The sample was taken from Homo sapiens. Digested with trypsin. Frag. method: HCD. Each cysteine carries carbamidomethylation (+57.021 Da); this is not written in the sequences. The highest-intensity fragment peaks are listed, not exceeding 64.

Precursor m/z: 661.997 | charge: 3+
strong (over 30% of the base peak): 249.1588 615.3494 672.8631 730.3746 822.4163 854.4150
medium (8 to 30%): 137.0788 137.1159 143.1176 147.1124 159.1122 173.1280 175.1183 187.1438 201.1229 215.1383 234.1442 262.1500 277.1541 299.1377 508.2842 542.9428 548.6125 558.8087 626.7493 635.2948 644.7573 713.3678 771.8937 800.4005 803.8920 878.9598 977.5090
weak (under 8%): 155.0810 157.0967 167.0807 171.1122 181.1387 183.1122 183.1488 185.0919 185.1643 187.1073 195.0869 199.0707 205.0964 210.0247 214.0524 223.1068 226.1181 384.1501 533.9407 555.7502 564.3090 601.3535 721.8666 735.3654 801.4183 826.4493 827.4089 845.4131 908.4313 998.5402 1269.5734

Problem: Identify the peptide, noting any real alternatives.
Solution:
- YLTM(+15.99)DDLTTALEGNRVR (confident, 99%)

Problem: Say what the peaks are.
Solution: 175.1183 y1, 601.3535 y5, 508.2842 y9^2+, 558.8087 y10^2+, 615.3494 y11^2+, 672.8631 y12^2+, 730.3746 y13^2+, 803.8920 y14^2+, 854.4150 y15^2+, 277.1541 b2, 713.3678 y6-NH3, 826.4493 y7-NH3, 998.5402 y9-NH3, 721.8666 y13-NH3^2+, 771.8937 y14-CH4SO^2+, 822.4163 y15-CH4SO^2+, 845.4131 y15-H2O^2+, 249.1588 a2, 187.1438 LT-CO internal, 215.1383 LT internal

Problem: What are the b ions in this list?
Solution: b2.